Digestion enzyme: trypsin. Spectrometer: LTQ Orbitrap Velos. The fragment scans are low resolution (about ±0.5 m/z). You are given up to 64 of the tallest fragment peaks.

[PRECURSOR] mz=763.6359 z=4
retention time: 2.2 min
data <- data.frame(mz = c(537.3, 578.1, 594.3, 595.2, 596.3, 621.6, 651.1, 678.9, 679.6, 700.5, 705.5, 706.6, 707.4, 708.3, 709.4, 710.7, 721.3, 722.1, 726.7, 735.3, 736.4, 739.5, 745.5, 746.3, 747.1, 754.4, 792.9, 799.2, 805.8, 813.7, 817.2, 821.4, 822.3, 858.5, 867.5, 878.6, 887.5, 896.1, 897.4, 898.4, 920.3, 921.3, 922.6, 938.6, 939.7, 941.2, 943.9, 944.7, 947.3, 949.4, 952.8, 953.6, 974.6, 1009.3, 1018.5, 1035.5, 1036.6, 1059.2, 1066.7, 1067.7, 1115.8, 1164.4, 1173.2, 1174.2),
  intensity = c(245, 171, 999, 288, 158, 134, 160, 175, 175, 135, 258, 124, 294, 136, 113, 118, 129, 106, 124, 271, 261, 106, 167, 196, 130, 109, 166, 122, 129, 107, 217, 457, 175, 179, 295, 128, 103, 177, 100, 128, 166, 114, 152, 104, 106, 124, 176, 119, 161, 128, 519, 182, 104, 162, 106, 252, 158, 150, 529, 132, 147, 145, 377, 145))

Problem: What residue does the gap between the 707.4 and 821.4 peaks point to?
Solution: The gap equals 114.0 and corresponds to asparagine (N), which has a residue mass of 114.0.

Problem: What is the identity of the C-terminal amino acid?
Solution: K = lysine.

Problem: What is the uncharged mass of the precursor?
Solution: Using (m/z − 1.00728) × 4, the mass is 3050.514 Da.

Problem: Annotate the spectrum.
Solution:
y4 537.3
y5 594.3
y5 M+1 595.2
b11^2 621.6
b12^2 678.9
y6 707.4
y6 M+1 708.3
y13^2 710.7
b14^2 817.2
y7 821.4
y7 M+1 822.3
b15^2 867.5
b16^2 896.1
y17^2 949.4
b17^2 952.8
b18^2 1009.3
y9-17 1018.5
y9 1035.5
y9 M+1 1036.6
b19^2 1066.7
b21^2 1173.2

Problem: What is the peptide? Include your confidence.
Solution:
1. ISLIHVDVNYSDLYTGLIDVNLGDM[Oxidation]QK, probability 99%